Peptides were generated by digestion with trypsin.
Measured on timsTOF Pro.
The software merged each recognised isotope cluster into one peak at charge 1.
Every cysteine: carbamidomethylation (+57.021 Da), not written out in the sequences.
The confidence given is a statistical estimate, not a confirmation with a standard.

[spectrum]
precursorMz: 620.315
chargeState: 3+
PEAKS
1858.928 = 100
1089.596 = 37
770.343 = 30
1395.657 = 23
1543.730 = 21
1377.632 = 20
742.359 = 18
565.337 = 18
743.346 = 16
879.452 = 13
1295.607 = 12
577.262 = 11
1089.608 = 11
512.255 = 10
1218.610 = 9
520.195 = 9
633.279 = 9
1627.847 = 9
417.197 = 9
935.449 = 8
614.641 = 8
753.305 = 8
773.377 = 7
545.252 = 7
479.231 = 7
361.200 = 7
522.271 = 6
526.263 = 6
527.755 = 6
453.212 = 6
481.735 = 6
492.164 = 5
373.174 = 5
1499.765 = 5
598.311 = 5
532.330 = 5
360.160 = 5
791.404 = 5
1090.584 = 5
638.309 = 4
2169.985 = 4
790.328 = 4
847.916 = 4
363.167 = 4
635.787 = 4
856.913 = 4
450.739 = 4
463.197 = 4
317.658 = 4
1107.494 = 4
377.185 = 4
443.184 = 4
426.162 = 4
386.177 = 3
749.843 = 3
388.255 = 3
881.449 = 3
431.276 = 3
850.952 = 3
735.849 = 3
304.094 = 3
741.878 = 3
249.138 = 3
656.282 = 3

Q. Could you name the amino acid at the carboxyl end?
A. K, lysine.

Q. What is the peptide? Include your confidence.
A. CAKCLHPLANETFVAK
Confidence: 99%
Close rivals: nothing close

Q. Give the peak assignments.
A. 481.735 (b8-H2O^2), 520.195 (b4), 526.263 (b9^2), 565.337 (y5), 614.641 (precursor-NH3^3), 633.279 (b5), 741.878 (y13-NH3^2), 753.305 (b6-NH3), 770.343 (b6), 791.404 (y7-NH3), 847.916 (b15-H2O^2), 856.913 (b15^2), 879.452 (y8), 1089.596 (y10), 1377.632 (b12-H2O), 1395.657 (b12), 1499.765 (y13), 1627.847 (y14), 1858.928 (precursor)

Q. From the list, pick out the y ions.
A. y5, y8, y10, y13 and y14.

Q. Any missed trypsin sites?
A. 1, after K3.

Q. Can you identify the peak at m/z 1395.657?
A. m/z 1395.657 is identified as b12, representing the first 12 residues (CAKCLHPLANET), charge 1+.

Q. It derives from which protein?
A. Four and a half LIM domains protein 1 (FHL1, Q13642), residues 68 to 83.